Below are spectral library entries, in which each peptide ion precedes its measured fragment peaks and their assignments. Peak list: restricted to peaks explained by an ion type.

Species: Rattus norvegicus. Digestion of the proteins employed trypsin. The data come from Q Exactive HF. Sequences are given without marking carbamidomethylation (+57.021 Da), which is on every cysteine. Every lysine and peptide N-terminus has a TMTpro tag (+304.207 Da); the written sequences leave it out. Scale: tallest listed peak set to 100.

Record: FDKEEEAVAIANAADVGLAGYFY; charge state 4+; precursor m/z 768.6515
120.081 : 61 = immonium F
136.076 : 36 = immonium Y
143.118 : 3 = AV-CO internal
157.134 : 3 = AI-CO internal
171.113 : 2 = AV internal
182.081 : 7 = y1
185.128 : 5 = AI internal
186.087 : 5 = AN internal
257.124 : 3 = ANA internal
305.214 : 5 = tag ion
329.150 : 10 = y2
567.310 : 4 = b2
963.524 : 4 = b12(2+)
999.613 : 7 = b3
1128.654 : 15 = b4
1257.698 : 21 = b5
1358.747 : 3 = a6
1386.740 : 46 = b6
1429.782 : 6 = a7
1457.777 : 94 = b7
1528.850 : 6 = a8
1556.846 : 59 = b8
1599.893 : 2 = a9
1627.882 : 100 = b9
1740.966 : 21 = b10
1812.004 : 12 = b11
1997.084 : 16 = b13
2166.116 : 3 = b15-NH3
2183.147 : 4 = b15
Chance of being right: 0.99